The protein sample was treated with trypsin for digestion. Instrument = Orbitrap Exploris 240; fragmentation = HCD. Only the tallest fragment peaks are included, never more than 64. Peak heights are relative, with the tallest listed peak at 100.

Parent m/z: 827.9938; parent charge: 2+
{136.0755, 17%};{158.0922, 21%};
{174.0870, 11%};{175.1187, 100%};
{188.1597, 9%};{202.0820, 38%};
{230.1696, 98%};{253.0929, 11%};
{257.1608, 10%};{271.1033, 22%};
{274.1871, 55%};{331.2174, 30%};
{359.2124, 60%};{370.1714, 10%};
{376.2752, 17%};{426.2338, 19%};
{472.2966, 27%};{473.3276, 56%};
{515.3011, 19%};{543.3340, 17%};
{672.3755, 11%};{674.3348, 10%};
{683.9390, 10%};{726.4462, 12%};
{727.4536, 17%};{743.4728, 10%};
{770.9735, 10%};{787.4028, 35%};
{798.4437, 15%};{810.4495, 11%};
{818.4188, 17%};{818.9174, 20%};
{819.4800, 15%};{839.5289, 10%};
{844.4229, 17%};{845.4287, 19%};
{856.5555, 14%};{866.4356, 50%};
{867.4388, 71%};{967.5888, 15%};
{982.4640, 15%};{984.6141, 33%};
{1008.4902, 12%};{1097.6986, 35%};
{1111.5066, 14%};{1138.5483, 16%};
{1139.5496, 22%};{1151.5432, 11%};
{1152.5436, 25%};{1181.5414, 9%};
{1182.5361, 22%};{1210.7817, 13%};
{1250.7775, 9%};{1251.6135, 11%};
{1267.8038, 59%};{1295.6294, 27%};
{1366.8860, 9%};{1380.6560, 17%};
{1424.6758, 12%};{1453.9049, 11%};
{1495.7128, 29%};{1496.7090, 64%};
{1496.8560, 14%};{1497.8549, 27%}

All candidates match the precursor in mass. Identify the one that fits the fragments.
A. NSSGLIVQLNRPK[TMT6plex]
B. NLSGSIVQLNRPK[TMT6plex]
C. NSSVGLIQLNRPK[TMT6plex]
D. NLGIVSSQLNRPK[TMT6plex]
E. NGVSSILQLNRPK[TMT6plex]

It is C, NSSVGLIQLNRPK[TMT6plex]. Per candidate, the matched b and y ions number 11 for A, 6 for B, 13 for C, 6 for D and 8 for E.

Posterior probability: 0.99
Assigned peaks: {"a2": 174.09, "b2": 202.08, "whole tag": 230.17, "b3-H2O": 271.10, "b4-H2O": 370.17, "y1": 376.28, "y2": 473.33, "y10(2+)": 683.94, "y4-NH3": 726.45, "y11(2+)": 727.45, "y4": 743.47, "y12(2+)": 770.97, "prec-NH3(2+)": 819.48, "y5-NH3": 839.53, "y5": 856.56, "y6-NH3": 967.59, "y6": 984.61, "y7": 1097.70, "y8": 1210.78, "y9-NH3": 1250.78, "y9": 1267.80, "y11": 1453.90}